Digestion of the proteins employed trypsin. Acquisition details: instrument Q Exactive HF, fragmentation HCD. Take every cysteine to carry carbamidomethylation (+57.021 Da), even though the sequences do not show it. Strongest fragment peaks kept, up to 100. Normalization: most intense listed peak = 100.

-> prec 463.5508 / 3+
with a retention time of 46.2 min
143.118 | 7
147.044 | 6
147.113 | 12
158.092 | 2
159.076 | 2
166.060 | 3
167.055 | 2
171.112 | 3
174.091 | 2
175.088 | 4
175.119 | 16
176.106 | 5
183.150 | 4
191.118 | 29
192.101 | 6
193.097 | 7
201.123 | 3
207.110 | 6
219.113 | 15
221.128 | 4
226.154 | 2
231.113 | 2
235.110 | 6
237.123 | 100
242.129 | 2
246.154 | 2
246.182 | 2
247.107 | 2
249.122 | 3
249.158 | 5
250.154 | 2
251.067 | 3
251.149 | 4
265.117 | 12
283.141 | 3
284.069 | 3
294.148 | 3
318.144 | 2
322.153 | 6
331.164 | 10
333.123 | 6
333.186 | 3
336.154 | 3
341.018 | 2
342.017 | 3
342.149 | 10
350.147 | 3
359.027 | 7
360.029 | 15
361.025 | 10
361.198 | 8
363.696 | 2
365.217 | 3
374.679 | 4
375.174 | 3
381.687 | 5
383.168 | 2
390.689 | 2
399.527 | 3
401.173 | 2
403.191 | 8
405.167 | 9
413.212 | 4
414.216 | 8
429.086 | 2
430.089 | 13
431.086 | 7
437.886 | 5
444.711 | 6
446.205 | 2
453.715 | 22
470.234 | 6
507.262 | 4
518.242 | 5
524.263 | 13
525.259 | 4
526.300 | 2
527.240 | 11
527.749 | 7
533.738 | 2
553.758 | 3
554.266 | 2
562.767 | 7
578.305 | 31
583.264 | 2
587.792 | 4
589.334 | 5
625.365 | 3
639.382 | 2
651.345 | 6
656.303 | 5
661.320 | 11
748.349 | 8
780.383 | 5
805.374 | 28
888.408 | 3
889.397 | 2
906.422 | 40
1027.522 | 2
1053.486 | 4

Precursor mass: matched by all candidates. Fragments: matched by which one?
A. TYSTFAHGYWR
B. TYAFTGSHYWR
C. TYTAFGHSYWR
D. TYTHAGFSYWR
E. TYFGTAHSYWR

Which one? B, TYAFTGSHYWR. Matched b and y ions: 5 for A, 15 for B, 9 for C, 5 for D and 7 for E.

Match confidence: very high
Peak identities:
y1	175.119
y2	361.198
y3	524.263
y4	661.320
y4++	331.164
y5	748.349
y5++	374.679
y6	805.374
y6++	403.191
y7	906.422
y7++	453.715
y8	1053.486
y9++	562.767
b2	265.117
b3	336.154
y1-NH3	158.092
y7-H2O	888.408
y7-NH3	889.397
y7-H2O++	444.711
y8-H2O++	518.242
y9-H2O++	553.758
b2-H2O	247.107
b3-H2O	318.144
a2	237.123
internal-TG	159.076
internal-AF-CO	191.118
internal-AF	219.113
internal-FT-CO	221.128
internal-FT-H2O	231.113
internal-YA	235.110
internal-FT	249.122
internal-YW-CO	322.153
internal-YW	350.147
internal-TGSH	383.168